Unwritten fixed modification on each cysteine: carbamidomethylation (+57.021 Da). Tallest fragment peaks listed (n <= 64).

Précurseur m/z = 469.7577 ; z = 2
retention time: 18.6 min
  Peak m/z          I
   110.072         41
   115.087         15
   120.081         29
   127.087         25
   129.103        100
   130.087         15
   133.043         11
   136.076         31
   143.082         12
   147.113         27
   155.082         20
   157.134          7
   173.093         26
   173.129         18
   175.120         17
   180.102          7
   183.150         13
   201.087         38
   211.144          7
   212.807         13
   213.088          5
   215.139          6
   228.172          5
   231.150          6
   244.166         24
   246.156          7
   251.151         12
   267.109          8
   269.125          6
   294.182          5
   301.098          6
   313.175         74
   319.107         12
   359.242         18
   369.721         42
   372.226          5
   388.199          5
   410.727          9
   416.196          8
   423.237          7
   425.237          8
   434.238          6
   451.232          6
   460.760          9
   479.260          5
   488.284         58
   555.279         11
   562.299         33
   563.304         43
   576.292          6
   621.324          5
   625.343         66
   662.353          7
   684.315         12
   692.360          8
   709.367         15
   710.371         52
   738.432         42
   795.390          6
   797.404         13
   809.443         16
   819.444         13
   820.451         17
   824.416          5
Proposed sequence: AELHELAR
Chance of being right: 0.99
Not ruled out: none close
Modified residues: none
Chemical formula: C40H67N13O13
Share of listed intensity explained: 38%
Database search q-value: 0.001
Protein: Carboxypeptidase A1 (cpa1, Q4VBJ2)
Species: Danio rerio
Neutral mass: 937.501 Da
Termini: one end was not made by the enzyme
Order not shown by the fragments: none
Explained peaks:
y1	175.120
y2	246.156
y3	359.242
y4	488.284
y5	625.343
y5^2	313.175
y6	738.432
y6^2	369.721
y7^2	434.238
b2	201.087
b4	451.232
y7-18^2	425.237
a2	173.093
a4	423.237
imm(H)	110.072

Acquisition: The sample was taken from Danio rerio. Sample conditions: material: gastrointestinal tract. The proteins underwent trypsin digestion. The spectra come from Q Exactive HF, and fragmentation was by HCD.